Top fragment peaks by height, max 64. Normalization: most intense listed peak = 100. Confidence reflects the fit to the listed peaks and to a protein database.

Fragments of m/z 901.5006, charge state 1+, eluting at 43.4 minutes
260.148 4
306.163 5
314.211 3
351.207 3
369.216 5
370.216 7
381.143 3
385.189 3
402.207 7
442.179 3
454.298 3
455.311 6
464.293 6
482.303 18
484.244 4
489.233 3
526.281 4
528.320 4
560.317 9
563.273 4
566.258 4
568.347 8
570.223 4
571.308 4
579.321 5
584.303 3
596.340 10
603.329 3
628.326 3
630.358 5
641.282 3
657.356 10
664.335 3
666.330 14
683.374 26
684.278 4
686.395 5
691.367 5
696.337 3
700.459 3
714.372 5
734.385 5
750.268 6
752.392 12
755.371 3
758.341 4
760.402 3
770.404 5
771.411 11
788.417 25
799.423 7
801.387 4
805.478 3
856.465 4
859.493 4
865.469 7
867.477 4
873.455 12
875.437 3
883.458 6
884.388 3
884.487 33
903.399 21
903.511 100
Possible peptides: {"LPASLNSSI": "99%"}
Modified residues: none
Share of listed intensity explained: 34%
Bond coverage: 7 of 8
Source protein: Sorbin and SH3 domain-containing protein 2 (SORBS2, O94875)
Observed mass: 900.493 Da
Peaks accounted for: 306.163 y3+; 351.207 b4-H2O+; 369.216 b4+; 402.207 y4-H2O+; 454.298 a5+; 464.293 b5-H2O+; 482.303 b5+; 568.347 a6+; 579.321 b6-NH3+; 596.340 b6+; 683.374 b7+; 691.367 y7+; 752.392 b8-H2O+; 770.404 b8+; 788.417 y8+; 884.487 precursor-NH3+

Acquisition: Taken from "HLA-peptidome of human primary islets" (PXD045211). Material from Homo sapiens was analysed. The sample: material: pancreatic islets; clinical group: non-diabetic donor; treatment: none (untreated); extract: HLA class I-bound peptides (W6/32 immunoprecipitation). Note that the peptides were measured with no protease digestion. Recorded on timsTOF SCP.